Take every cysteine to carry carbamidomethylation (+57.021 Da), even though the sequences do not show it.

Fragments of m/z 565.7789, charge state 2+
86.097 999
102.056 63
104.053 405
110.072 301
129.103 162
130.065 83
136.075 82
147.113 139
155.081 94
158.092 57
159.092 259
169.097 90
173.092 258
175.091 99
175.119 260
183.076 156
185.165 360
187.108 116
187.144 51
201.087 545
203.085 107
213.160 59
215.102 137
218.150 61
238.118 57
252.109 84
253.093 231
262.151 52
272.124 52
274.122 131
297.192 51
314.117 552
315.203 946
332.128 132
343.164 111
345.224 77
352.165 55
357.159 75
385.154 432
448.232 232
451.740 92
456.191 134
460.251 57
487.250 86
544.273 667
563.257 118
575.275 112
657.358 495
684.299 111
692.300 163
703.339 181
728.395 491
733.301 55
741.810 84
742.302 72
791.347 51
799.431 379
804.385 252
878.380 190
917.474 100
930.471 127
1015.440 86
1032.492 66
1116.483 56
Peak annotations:
ion	m/z
y1+ +K	147.11
y2+ +A	218.15
y3+ +P	315.20
y5+ +GD	487.25
y6+ +G	544.27
y7+ +L	657.36
y8+ +A	728.40
y9+ +A	799.43
y10+ +M	930.47
b2+ +EA	201.09
b3+ +M	332.13
y1-H2O+	129.10
y3-H2O+	297.19
b2-H2O+	183.08
b3-H2O+	314.12
b4-H2O+	385.15
b5-H2O+	456.19
a1+	102.06
a2+	173.09
internal PA	169.10
internal AM-CO	175.09
internal AM	203.09
internal AMA	274.12
internal LGGD	343.16
L/I immonium	86.10
M immonium	104.05
Putative IDs: {"EAMAALGGDPAK": "99%"}
Precursor mass error: -0.5 ppm
Observed mass: 1129.543 Da
Likely also present: IVDHNTHWEDWSR, charge 3, m/z 565.59; its peaks: y1+ 175.12, b2+ 213.16, y2+ 262.15, y3+ 448.23, y4+ 563.26, y5+ 692.30, y6+ 878.38, y7+ 1015.44, y8+ 1116.48

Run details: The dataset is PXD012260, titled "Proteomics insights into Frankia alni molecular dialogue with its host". Species: Frankia alni ACN14a. Conditions of this sample: strain: ACN14a. The proteins had been digested by trypsin. The spectra were recorded on Q Exactive.